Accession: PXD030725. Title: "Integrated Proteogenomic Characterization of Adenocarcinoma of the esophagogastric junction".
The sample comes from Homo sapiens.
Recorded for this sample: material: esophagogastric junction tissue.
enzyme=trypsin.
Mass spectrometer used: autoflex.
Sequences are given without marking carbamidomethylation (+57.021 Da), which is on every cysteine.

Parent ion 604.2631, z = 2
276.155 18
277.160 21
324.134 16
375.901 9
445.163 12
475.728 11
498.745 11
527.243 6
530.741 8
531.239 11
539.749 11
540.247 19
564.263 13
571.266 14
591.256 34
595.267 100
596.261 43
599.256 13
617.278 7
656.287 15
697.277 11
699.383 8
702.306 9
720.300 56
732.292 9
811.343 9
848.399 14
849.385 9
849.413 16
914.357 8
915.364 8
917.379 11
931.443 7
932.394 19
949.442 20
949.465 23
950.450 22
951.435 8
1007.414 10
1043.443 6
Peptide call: EETKEDAEEK
Reliability: 99%
PTMs: none | Chemical formula: C48H78N12O24 | Calculated mass: 1206.5252 Da | Cleavages seen: 7 of 9 | Protein match: Ran-specific GTPase-activating protein (RANBP1, P43487) | Protein positions: 191-200 | Organism: Homo sapiens | Measured neutral mass: 1206.512 Da
Annotation:
276.16	y2
530.74	y9-H2O^2+
531.24	y9-NH3^2+
539.75	y9^2+
591.26	y5
595.27	precursor-H2O^2+
599.26	b5-H2O
617.28	b5
702.31	y6-H2O
720.30	y6
732.29	b6
848.40	y7
914.36	b8-H2O
915.36	b8-NH3
931.44	y8-H2O
932.39	b8
949.44	y8
950.45	y8 isotope